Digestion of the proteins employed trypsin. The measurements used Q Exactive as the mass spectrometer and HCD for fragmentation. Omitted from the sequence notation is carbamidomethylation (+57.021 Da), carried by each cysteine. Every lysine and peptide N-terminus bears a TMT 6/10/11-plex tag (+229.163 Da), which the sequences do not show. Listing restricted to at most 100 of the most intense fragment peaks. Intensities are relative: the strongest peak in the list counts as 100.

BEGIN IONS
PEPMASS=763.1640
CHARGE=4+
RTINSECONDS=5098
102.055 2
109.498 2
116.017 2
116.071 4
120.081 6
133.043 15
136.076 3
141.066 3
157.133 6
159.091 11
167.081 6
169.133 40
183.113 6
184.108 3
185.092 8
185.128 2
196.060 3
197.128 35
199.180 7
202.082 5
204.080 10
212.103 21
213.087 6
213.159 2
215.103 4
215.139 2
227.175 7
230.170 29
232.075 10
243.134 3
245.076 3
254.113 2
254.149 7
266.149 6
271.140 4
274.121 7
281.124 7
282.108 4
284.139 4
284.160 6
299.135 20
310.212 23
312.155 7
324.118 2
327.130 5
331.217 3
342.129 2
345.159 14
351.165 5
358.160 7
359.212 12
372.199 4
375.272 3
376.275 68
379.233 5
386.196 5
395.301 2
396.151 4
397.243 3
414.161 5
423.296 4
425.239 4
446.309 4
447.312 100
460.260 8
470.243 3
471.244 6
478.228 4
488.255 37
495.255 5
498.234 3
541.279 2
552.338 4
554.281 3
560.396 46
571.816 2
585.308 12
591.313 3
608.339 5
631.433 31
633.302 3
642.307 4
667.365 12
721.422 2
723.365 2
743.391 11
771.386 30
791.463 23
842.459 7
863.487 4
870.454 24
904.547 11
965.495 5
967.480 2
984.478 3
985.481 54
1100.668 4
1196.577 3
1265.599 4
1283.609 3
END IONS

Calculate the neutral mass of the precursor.
The neutral mass is 3048.627 Da, from (m/z − 1.00728) × 4.

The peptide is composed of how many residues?
The peptide is 23 residues long.

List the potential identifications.
EEPWVDPNSPVLLEDPVLCALAK, 99%

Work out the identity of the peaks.
y2 447.312, y1 376.275, b6 985.481, y3 560.396, int. PV-CO 169.133, b2 488.255, int. PV 197.128, y4 631.433, b4 771.386, tag ion 230.170, b5 870.454, int. PVL 310.212, y5 791.463, int. PN 212.103, int. PNS 299.135, immonium C(cam) 133.043, int. LCA 345.159, int. PVLLED 667.365, b1 359.212, b3 585.308, a4 743.391, immonium W 159.091, y6 904.547, int. CA 232.075, int. CA-CO 204.080, a2 460.260, int. SP 185.092, int. PNS-H2O 281.124, int. LC 274.121, int. LL-CO 199.180, int. VDP 312.155, int. LL 227.175, int. LED 358.160, a5 842.459, int. DP 213.087, int. AL-CO 157.133, int. SPV 284.160, int. LLED 471.244, int. SP-H2O 167.081, int. SPV-H2O 266.149, int. NS 202.082, int. PNSPVL 608.339, int. PNSPV 495.255, int. DPN 327.130, int. DPNS 414.161, y8 1100.668, int. PVLLE 552.338, int. PVLL 423.296, int. VD 215.103, int. PW 284.139, b9-H2O 1265.599, int. DPVL 425.239, int. ED 245.076, int. PN-CO 184.108, int. SPVL 397.243, a1 331.217, int. PWVD 498.234, int. LE 243.134, b9 1283.609, b8 1196.577, b2-H2O 470.243, immonium E 102.055, int. PVLCA 541.279, int. AL 185.128, int. LE-CO 215.139, int. EDP-H2O 324.118, b6-H2O 967.480, int. VL 213.159, int. EDP 342.129

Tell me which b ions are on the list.
b1, b2, b3, b4, b5, b6, b8 and b9.

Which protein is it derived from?
Aldo-keto reductase family 1 member C1 (AKR1C1, Q04828), residues 224 to 246; it is shared, with other genes numbering 1.

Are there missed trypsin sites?
Zero.